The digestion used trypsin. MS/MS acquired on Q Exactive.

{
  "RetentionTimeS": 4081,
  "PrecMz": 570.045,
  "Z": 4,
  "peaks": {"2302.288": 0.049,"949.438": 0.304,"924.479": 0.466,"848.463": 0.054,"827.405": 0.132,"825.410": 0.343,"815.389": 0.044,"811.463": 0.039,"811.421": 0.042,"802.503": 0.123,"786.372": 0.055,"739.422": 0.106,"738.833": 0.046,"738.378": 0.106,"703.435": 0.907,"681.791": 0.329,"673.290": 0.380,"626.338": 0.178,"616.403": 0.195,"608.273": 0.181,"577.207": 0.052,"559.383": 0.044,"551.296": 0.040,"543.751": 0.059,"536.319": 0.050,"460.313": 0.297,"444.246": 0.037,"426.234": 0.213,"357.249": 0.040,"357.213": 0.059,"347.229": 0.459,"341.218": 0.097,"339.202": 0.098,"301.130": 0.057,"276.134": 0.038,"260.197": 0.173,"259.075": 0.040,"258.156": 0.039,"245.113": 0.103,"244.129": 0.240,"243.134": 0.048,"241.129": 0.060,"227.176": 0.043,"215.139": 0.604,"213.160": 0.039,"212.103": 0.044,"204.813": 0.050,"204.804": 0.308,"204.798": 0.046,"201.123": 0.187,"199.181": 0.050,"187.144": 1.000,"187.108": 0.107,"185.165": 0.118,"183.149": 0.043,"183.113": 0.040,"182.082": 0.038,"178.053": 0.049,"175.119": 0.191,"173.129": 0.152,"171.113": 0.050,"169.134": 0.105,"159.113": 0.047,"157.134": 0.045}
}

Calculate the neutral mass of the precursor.
2276.151 Da, the result of (m/z minus 1.00728) times 4.

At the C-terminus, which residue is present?
Lysine, symbol K.

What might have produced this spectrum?
TREGNDLYHEM(ox)IVSGVISLK
Assignment confidence: high, 99%

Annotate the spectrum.
241.13: b_2-NH3
244.13: VSG internal
258.16: b_2
260.20: y_2
347.23: y_3
357.21: IVSG internal
460.31: y_4
543.75: b_9^2+
559.38: y_5
577.21: YHEM(ox) internal
608.27: b_10^2+
616.40: y_6
673.29: b_6
681.79: b_11^2+
703.44: y_7
786.37: b_7
802.50: y_8
949.44: b_8

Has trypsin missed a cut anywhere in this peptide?
1 missed, following R2.